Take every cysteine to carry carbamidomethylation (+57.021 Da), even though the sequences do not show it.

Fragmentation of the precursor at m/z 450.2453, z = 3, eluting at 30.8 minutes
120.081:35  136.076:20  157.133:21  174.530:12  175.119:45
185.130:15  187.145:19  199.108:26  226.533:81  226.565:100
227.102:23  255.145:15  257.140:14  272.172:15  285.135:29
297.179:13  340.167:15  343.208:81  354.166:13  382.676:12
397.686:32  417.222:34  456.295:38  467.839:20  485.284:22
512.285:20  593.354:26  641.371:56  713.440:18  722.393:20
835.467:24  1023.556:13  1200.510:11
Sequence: VPESTLEHLPAR (prob. 98%)
Modified residues: none | Chemical formula: C59H97N17O19 | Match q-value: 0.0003 | Precursor neutral mass: 1347.714 Da | Order taken from the database: P2-E3, S4-L6, P10-A11
Peaks accounted for: y1 at 175.12, y5^2 at 297.18, y3 at 343.21, y11^3 at 417.22, y4 at 456.30, y9^2 at 512.29, y5 at 593.35, y6 at 722.39, y9 at 1023.56

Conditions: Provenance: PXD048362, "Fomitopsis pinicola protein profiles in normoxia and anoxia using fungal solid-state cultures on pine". The sample material stems from Fomitopsis pinicola. The protease here was trypsin. The data come from Orbitrap Exploris 480.